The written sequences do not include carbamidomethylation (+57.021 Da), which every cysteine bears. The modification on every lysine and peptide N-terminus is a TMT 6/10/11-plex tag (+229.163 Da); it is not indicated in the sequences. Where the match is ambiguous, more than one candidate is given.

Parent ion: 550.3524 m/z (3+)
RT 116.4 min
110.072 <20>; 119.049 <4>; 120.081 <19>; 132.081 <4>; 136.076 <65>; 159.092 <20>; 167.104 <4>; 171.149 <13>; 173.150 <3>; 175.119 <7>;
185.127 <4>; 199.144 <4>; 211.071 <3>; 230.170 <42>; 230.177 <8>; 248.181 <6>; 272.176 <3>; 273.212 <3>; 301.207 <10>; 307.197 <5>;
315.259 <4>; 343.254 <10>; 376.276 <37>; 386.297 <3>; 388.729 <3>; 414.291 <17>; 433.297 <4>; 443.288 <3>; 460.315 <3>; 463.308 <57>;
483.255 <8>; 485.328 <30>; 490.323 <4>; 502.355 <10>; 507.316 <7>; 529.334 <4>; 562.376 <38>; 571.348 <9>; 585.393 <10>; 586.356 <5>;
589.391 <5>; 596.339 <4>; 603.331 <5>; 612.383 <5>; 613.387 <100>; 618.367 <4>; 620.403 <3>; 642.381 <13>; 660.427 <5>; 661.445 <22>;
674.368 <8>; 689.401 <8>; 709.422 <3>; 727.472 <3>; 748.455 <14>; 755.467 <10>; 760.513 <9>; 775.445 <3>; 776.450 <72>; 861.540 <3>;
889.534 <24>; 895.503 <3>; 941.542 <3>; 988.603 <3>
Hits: {"ALAQYLVVVSK": 0.99}
Formula: C72[13C]8H135N15[15N]2O19 | Calculated monoisotopic mass: 1648.0329 Da | Explained intensity: 67% | Neutral mass: 1648.035 Da | Order not fixed by the main ion series: none
Peaks accounted for:
110.072 <20> "?"; 119.049 <4> "?"; 120.081 <19> "?"; 132.081 <4> "?"; 136.076 <65> "imm Y"; 159.092 <20> "?"; 167.104 <4> "?"; 171.149 <13> "int. VV-CO"; 173.150 <3> "?"; 175.119 <7> "?";
185.127 <4> "int. LA"; 199.144 <4> "int. VV"; 211.071 <3> "?"; 230.170 <42> "tag ion"; 230.177 <8> "?"; 248.181 <6> "?"; 272.176 <3> "?"; 273.212 <3> "a1"; 301.207 <10> "b1"; 307.197 <5> "?";
315.259 <4> "?"; 343.254 <10> "?"; 376.276 <37> "y1"; 386.297 <3> "a2"; 388.729 <3> "?"; 414.291 <17> "b2"; 433.297 <4> "?"; 443.288 <3> "?"; 460.315 <3> "?"; 463.308 <57> "y2";
483.255 <8> "?"; 485.328 <30> "b3"; 490.323 <4> "?"; 502.355 <10> "?"; 507.316 <7> "?"; 529.334 <4> "?"; 562.376 <38> "y3"; 571.348 <9> "?"; 585.393 <10> "a4"; 586.356 <5> "?";
589.391 <5> "?"; 596.339 <4> "?"; 603.331 <5> "?"; 612.383 <5> "?"; 613.387 <100> "b4"; 618.367 <4> "?"; 620.403 <3> "?"; 642.381 <13> "?"; 660.427 <5> "?"; 661.445 <22> "y4";
674.368 <8> "?"; 689.401 <8> "?"; 709.422 <3> "?"; 727.472 <3> "?"; 748.455 <14> "?"; 755.467 <10> "?"; 760.513 <9> "y5"; 775.445 <3> "?"; 776.450 <72> "b5"; 861.540 <3> "a6";
889.534 <24> "b6"; 895.503 <3> "?"; 941.542 <3> "?"; 988.603 <3> "b7"
Likely co-fragmented peptide: TSLSALTQLMK/3 at m/z 551.00, with y2 507.316, b4 618.367, y3 620.403, b5 689.401, y4 748.455

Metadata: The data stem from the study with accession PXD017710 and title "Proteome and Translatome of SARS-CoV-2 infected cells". Material from Homo sapiens was analysed. Sample details: run type: fraction series; material: cells; fraction: 8. The proteins were cleaved with trypsin. Tandem mass spectra were obtained on Q Exactive HF by means of HCD fragmentation.